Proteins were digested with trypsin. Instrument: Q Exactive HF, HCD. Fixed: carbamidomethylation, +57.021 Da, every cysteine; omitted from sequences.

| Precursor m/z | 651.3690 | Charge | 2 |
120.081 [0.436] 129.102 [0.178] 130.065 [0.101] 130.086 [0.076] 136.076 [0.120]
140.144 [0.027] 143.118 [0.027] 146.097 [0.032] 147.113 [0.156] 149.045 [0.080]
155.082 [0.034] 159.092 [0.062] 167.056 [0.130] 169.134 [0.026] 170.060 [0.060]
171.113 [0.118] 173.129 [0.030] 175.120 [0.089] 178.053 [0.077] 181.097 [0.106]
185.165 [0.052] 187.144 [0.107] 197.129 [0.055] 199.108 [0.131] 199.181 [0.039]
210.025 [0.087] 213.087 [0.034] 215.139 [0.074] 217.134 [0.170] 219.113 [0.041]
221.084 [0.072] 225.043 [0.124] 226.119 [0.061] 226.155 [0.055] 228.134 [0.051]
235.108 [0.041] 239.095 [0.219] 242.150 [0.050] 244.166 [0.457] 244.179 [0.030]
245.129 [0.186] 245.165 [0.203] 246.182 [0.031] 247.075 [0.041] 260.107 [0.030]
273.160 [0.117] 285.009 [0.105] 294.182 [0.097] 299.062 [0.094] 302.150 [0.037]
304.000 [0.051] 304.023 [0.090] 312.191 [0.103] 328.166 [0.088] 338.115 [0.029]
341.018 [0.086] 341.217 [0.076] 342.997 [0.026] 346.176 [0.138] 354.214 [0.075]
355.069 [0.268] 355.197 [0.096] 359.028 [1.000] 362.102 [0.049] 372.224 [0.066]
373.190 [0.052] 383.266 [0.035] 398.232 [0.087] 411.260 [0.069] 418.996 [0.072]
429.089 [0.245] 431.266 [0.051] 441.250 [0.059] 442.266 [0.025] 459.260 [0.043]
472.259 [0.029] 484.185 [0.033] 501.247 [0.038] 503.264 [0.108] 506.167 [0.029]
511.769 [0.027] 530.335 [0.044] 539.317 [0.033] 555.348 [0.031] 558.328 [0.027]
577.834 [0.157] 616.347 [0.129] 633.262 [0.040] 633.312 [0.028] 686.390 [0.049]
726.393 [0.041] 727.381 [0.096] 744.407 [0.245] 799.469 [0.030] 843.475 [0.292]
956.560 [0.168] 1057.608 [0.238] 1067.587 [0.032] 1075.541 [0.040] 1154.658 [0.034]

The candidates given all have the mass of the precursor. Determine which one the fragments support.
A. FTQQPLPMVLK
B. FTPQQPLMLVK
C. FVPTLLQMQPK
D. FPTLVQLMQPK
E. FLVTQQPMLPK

Answer: D
Counting the matched b and y ions gives 4 for A, 6 for B, 9 for C, 17 for D and 4 for E.

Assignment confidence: 0.99
Fragment matches: 147.113 -> y1; 244.166 -> y2; 372.224 -> y3; 503.264 -> y4; 616.347 -> y5; 744.407 -> y6; 843.475 -> y7; 956.560 -> y8; 1057.608 -> y9; 1154.658 -> y10; 577.834 -> y10^2; 245.129 -> b2; 346.176 -> b3; 459.260 -> b4; 558.328 -> b5; 686.390 -> b6; 799.469 -> b7; 129.102 -> y1-18; 130.086 -> y1-17; 226.155 -> y2-18; 354.214 -> y3-18; 355.197 -> y3-17; 727.381 -> y6-17; 328.166 -> b3-18; 441.250 -> b4-18; 217.134 -> a2; 431.266 -> a4; 530.335 -> a5; 294.182 -> internal-PTL-18; 312.191 -> internal-PTL; 341.217 -> internal-LVQ; 373.190 -> internal-QLM; 411.260 -> internal-PTLV; 442.266 -> internal-TLVQ; 472.259 -> internal-VQLM; 501.247 -> internal-QLMQ; 539.317 -> internal-PTLVQ; 120.081 -> immonium F